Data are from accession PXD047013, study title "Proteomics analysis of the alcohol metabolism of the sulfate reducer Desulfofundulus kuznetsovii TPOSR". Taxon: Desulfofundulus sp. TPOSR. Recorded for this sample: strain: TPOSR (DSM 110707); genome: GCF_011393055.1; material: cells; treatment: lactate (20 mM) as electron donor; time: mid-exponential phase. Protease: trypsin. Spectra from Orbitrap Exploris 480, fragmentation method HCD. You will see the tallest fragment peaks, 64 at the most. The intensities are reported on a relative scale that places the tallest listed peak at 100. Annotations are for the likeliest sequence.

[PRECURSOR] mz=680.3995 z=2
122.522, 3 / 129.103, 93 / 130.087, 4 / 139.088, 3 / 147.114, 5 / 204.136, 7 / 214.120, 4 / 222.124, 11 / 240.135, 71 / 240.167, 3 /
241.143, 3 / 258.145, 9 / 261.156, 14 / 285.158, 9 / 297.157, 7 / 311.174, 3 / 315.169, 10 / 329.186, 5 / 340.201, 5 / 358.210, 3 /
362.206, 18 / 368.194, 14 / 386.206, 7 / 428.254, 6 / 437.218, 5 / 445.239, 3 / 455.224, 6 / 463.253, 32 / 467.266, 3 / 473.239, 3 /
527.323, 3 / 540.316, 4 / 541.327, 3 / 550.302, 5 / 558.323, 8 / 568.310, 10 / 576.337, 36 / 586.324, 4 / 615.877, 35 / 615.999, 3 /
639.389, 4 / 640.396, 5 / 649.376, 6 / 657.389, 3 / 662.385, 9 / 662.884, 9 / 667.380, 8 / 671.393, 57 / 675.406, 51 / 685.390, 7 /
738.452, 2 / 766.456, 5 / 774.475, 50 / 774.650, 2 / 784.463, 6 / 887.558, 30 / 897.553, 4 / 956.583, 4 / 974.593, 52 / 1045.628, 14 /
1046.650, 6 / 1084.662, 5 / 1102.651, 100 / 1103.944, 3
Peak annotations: 147.11: y1, 204.14: y2, 261.16: y3, 362.21: y4, 463.25: y5, 576.34: y6, 675.41: y7, 774.48: y8, 887.56: y9, 974.59: y10, 1045.63: y11, 1102.65: y12, 615.88: y13++, 258.15: b2, 315.17: b3, 386.21: b4, 473.24: b5, 586.32: b6, 685.39: b7, 784.46: b8, 897.55: b9, 129.10: y1-H2O, 130.09: y1-NH3, 445.24: y5-H2O, 558.32: y6-H2O, 657.39: y7-H2O, 956.58: y10-H2O, 240.14: b2-H2O, 297.16: b3-H2O, 368.19: b4-H2O, 455.22: b5-H2O, 568.31: b6-H2O, 667.38: b7-H2O, 766.46: b8-H2O, 358.21: a4, 671.39: parent-H2O++, 329.19: GASL internal
Putative peptide: EKGASLVVLTTGGK, 0.99
PTMs: none | Chemical formula: C59H106N16O20 | Calculated mass: 1358.7769 Da | Cleavages seen: 13 of 13 | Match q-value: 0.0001 | Neutral mass: 1358.784 Da